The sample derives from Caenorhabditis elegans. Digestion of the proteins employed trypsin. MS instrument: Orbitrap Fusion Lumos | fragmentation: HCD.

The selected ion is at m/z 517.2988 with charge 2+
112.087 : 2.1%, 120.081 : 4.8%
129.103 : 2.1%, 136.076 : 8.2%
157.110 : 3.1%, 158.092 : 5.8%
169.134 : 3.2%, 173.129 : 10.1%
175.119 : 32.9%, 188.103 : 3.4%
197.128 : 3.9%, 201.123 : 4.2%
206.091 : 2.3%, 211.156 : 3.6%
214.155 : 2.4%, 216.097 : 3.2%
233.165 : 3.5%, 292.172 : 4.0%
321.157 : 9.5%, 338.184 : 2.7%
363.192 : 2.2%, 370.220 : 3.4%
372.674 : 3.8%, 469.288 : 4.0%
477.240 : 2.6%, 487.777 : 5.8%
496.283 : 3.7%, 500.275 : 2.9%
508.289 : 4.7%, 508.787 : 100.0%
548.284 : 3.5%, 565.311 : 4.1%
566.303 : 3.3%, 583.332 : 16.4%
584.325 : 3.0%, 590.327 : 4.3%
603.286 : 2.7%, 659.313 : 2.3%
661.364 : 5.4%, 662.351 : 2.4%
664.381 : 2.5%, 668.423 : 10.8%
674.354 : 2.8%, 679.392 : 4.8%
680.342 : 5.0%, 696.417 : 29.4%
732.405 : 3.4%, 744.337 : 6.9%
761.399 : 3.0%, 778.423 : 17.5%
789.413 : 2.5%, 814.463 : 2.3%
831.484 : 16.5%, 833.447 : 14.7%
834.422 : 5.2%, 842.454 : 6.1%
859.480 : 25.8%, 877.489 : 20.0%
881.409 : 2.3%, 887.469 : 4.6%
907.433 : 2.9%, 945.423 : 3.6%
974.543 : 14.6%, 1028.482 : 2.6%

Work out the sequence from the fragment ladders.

The 2+ precursor ion, m/z 517.2988, has neutral mass 1032.583 Da.

The y ladder begins at 19.018 (water plus a proton) and is read from the C-terminus:
y1 175.119: +156.101 = R
y2 338.184: +163.065 = Y
y4 565.311: +227.127 = a gap (could be A + R, or L/I + N, or Q + V, in either order)
y5 664.381: +99.070 = V
y6 778.423: +114.042 = N
y7 877.489: +99.066 = V
Step from the last y ion to MH+: 156.10 = R

b series read N-terminus first; origin at a proton (1.007):
b 370.220: +369.213 = a gap, not read here
b 469.288: +99.068 = V
b 583.332: +114.044 = N
b 696.417: +113.085 = L/I
b 859.480: +163.063 = Y
Remaining mass between the last b ion and MH+ - H2O: 156.10 = R

Spectrum assigned to RVNVNLYR (calc. 1032.583 Da). Note that the steps do not separate L from I.

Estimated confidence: 99%
Identified fragments: 508.787 (precursor-NH3++), 175.119 (y1), 696.417 (b6), 859.480 (b7), 877.489 (y7), 778.423 (y6), 831.484 (a7), 583.332 (b5), 668.423 (a6), 321.157 (y2-NH3), 136.076 (imm Y), 842.454 (b7-NH3), 158.092 (y1-NH3), 679.392 (b6-NH3), 508.289 (precursor-H2O++), 565.311 (y4), 469.288 (b4), 292.172 (b5++), 548.284 (y4-NH3), 370.220 (b3), 566.303 (b5-NH3), 157.110 (y1-H2O), 761.399 (y6-NH3), 338.184 (y2), 664.381 (y5), 112.087 (imm R-NH3)